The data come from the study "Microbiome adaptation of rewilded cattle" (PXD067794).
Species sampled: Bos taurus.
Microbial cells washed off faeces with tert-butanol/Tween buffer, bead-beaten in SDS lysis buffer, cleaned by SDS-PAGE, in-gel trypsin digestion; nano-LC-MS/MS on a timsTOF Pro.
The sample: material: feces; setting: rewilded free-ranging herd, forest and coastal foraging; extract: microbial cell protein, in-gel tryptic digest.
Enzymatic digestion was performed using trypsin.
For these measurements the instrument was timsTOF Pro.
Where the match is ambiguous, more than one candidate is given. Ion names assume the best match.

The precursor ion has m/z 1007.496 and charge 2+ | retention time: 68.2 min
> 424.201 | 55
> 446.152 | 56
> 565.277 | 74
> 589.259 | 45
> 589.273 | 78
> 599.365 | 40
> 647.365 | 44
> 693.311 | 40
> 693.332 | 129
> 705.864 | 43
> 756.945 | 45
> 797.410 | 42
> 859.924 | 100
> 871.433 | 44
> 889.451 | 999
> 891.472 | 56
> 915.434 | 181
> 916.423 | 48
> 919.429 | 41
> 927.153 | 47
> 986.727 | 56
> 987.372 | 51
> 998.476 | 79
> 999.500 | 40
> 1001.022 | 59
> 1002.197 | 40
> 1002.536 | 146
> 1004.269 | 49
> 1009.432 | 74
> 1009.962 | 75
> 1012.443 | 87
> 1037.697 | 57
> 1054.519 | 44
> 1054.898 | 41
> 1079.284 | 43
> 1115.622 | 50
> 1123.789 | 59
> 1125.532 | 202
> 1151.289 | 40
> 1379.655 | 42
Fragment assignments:
565.277  y4
693.332  y6 +GA
889.451  y8 +PV
1002.536  y9 +L
1115.622  y10 +I
915.434  y15++
589.259  b5
1012.443  b8 +FM(+31.99)I
1125.532  b9 +L
871.433  y8-H2O
Sequences that fit:
- LAM(+15.99)QEFM(+31.99)ILPVGAENFR | 0.40
- anything else | 0.60
Precursor neutral mass: 2012.977 Da